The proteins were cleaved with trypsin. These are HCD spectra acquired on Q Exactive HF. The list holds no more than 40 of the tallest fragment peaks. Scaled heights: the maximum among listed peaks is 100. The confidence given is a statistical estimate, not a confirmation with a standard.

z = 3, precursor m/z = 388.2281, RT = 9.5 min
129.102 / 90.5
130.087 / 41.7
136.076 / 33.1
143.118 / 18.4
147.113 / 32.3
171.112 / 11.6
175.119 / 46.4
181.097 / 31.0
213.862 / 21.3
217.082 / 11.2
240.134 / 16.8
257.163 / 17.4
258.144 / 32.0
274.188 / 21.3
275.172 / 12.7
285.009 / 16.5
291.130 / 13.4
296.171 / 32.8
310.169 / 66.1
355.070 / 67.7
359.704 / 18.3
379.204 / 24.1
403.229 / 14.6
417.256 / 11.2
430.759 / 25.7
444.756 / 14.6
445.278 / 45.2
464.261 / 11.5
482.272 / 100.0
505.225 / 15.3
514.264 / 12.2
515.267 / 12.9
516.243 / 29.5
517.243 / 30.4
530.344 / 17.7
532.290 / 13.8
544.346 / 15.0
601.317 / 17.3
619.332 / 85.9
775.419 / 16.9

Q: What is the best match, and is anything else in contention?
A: RPIDHVGIQK (very strong, 99%)

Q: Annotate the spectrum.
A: y1-H2O (129.102), y1-NH3 (130.087), GI-CO internal (143.118), y1 (147.113), GI internal (171.112), b3-H2O++ (175.119), y2-H2O (257.163), y2-NH3 (258.144), y2 (275.172), b5++ (310.169), b6++ (359.704), b8++ (444.756), y4 (445.278), b4-H2O (464.261), b4 (482.272), y5 (544.346), b5-H2O (601.317), b5 (619.332), b7 (775.419)

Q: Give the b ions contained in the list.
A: b4, b5, b6, b7 and b8.

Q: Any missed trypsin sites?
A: It has none.

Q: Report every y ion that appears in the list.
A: y1, y2, y4 and y5.